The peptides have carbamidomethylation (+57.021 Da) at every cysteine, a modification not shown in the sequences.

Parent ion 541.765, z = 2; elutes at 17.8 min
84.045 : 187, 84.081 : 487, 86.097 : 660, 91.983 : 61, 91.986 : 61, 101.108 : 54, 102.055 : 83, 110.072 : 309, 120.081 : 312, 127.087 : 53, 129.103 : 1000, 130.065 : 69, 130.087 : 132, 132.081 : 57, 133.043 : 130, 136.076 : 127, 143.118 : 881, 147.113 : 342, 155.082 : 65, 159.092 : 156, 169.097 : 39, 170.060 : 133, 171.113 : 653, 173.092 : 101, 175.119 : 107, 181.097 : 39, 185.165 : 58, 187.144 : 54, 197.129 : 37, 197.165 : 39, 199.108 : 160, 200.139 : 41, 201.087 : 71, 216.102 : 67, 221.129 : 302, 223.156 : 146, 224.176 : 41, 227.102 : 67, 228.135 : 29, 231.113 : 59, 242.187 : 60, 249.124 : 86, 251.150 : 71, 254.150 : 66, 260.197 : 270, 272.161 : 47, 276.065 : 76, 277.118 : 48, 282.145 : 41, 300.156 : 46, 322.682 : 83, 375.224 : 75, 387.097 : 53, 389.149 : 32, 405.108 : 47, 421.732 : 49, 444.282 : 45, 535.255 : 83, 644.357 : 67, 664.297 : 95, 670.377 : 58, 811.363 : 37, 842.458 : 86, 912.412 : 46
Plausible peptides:
- VATFECDIK - 0.99
Mods: only the fixed ones
Elemental formula: C47H75N11O16S
Calculated monoisotopic mass: 1081.5114 Da
Matched intensity: 72%
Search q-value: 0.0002
Neutral mass: 1081.515 Da
Order taken from the database: V1-A2
Annotated peaks: 84.045 = immonium E-H2O, 84.081 = immonium K-NH3, 86.097 = immonium L/I, 101.108 = immonium K, 102.055 = immonium E, 120.081 = immonium F, 129.103 = y1-H2O, 130.087 = y1-NH3, 133.043 = immonium C(cam), 143.118 = a2, 147.113 = y1, 155.082 = int(AT-H2O), 171.113 = b2, 173.092 = int(AT), 221.129 = int(TF-CO), 231.113 = int(TF-H2O), 242.187 = y2-H2O, 249.124 = int(TF), 254.150 = b3-H2O, 260.197 = y2, 272.161 = b3, 276.065 = int(CD), 277.118 = int(FE), 375.224 = y3, 387.097 = int(ECD-H2O), 389.149 = int(CDI), 405.108 = int(ECD), 535.255 = y4, 664.297 = y5, 811.363 = y6, 912.412 = y7

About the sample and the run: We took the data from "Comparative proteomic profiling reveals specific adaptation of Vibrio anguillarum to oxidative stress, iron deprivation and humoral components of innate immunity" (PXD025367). Recorded for this sample: organism: Vibrio anguillarum. Digestion of the proteins employed trypsin. Peptides were fragmented with HCD and the spectra were recorded on Q Exactive.